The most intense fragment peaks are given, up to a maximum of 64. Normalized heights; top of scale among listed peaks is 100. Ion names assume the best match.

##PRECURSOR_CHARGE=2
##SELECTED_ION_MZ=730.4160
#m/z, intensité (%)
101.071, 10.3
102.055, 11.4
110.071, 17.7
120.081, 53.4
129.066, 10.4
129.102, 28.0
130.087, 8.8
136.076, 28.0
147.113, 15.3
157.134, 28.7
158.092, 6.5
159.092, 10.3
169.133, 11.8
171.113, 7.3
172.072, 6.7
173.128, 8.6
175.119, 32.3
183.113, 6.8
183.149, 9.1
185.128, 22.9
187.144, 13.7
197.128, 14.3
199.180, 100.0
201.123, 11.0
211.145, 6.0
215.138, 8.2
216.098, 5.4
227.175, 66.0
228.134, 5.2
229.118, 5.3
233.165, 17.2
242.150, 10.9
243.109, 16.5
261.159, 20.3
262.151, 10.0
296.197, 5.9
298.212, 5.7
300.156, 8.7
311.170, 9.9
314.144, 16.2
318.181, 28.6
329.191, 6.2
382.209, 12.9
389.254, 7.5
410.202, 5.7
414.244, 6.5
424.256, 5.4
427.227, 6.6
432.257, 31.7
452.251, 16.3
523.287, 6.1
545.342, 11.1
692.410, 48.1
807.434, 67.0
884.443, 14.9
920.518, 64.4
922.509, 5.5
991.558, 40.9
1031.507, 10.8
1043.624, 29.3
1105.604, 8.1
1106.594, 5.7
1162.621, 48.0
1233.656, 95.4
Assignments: 175.119 y1+; 262.151 y2+; 432.257 y4+; 545.342 y5+; 692.410 y6+; 807.434 y7+; 920.518 y8+; 991.558 y9+; 1105.604 y10+; 1162.621 y11+; 1233.656 y12+; 227.175 b2+; 298.212 b3+; 158.092 y1-NH3+; 414.244 y4-H2O+; 452.251 b5-NH3+; 523.287 b6-NH3+; 199.180 a2+; 101.071 int AG-CO; 129.066 int AG; 157.134 int LA-CO; 171.113 int LG; 172.072 int GN; 173.128 int LS-CO; 183.113 int LS-H2O; 185.128 int LA; 201.123 int LS; 229.118 int LD; 233.165 int FL-CO; 242.150 int LAG; 243.109 int AGN; 261.159 int FL; 300.156 int ALD; 314.144 int AGNA; 318.181 int FLG; 120.081 imm F
Best match: LLAGNALDFLGLSR
Match probability: 0.99
Formula: C66H110N18O19; Precursor error: -1.4 ppm; Intensity explained: 75%; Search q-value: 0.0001; Protein match: 2-amino-3-carboxymuconate-6-semialdehyde decarboxylase (acmsd, A4QP55); Residues: 319-332; Neutral mass: 1458.817 Da; Residues the ladder does not order: G11-L12

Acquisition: Derived from Danio rerio. Recorded for this sample: material: larval heads. Proteins were subjected to digestion with trypsin. MS instrument: Q Exactive. Note that fragments of known charge are reported as if singly charged.